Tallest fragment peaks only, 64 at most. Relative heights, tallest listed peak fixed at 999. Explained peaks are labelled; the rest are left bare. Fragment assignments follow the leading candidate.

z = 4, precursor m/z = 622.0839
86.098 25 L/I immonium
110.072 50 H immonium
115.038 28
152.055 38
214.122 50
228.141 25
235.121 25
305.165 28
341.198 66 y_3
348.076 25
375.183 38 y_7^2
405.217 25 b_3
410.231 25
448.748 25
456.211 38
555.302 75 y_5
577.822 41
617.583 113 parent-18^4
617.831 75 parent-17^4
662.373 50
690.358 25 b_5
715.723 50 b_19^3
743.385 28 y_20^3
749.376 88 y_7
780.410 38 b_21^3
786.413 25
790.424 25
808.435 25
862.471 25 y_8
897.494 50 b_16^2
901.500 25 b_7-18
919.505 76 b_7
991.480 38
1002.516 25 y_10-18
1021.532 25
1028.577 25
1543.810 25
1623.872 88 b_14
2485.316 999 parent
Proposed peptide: EKFERTKPHVNVGTIGHVDHGK
Reliability: probable, 90%
PTMs: none
Calculated mass: 2484.2986 Da
Precursor error: +3.2 ppm
Share of listed intensity explained: 77%
Cleavages seen: 10 of 21
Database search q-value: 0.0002
Source protein: Elongation factor Tu (tufA, P0A6N3)
Location: 4-25
Taxon: Escherichia coli
Measured neutral mass: 2484.306 Da
Residues the ladder does not order: E1-K2, E4-R5, T6-K7, P8-T14, V18-D19, H20-G21

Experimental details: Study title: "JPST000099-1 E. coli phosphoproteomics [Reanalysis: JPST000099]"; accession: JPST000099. Sample organism: Escherichia coli. Recorded for this sample: extract: phosphopeptide enrichment. Enzyme: trypsin. Run on TripleTOF 5600.